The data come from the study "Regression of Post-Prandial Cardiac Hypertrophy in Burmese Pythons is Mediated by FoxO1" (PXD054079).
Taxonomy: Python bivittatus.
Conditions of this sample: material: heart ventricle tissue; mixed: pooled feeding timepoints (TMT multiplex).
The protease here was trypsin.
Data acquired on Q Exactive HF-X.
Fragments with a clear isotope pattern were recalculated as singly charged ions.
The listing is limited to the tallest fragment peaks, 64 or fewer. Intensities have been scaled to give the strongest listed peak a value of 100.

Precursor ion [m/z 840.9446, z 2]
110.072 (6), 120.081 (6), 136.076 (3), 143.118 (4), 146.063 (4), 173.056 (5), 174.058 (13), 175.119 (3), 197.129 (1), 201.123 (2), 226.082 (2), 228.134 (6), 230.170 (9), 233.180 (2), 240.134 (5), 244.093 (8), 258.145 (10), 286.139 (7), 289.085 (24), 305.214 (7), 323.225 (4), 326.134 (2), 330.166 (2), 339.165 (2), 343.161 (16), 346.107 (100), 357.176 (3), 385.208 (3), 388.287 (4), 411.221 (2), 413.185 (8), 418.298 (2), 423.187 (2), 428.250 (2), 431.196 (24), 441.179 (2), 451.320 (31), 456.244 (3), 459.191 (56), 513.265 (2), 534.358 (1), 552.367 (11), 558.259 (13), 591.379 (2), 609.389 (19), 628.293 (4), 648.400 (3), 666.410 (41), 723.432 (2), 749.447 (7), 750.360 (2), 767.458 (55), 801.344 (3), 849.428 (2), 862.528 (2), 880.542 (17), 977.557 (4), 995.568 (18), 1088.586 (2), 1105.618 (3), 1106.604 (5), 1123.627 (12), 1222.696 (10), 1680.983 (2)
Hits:
1. (+42.01)-MDGIVQDITGGTK(+304.21) (prob. 99%)
Elemental formula: C65[13C]7H122N16[15N]2O25S; Calculated monoisotopic mass: 1679.8725 Da; Precursor error: +1.3 ppm; Bond coverage: 12 of 12; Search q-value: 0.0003; Measured neutral mass: 1679.875 Da; Stretches of unproven order: none
Peak identities: 146.063: a1 | 173.056: int(DG) | 174.058: b1 | 228.134: int(VQ) | 244.093: int(QD) | 286.139: int(DGI) | 289.085: b2 | 305.214: tag ion | 330.166: int(DIT) | 343.161: int(VQD) | 346.107: b3 | 357.176: int(QDI) | 385.208: int(DGIV) | 431.196: a4 | 441.179: b4-H2O | 451.320: y1 | 456.244: int(IVQD) | 459.191: b4 | 534.358: y2-H2O | 552.367: y2 | 558.259: b5 | 591.379: y3-H2O | 609.389: y3 | 648.400: y4-H2O | 666.410: y4 | 749.447: y5-H2O | 767.458: y5 | 801.344: b7 | 862.528: y6-H2O | 880.542: y6 | 977.557: y7-H2O | 995.568: y7 | 1105.618: y8-H2O | 1106.604: y8-NH3 | 1123.627: y8 | 1222.696: y9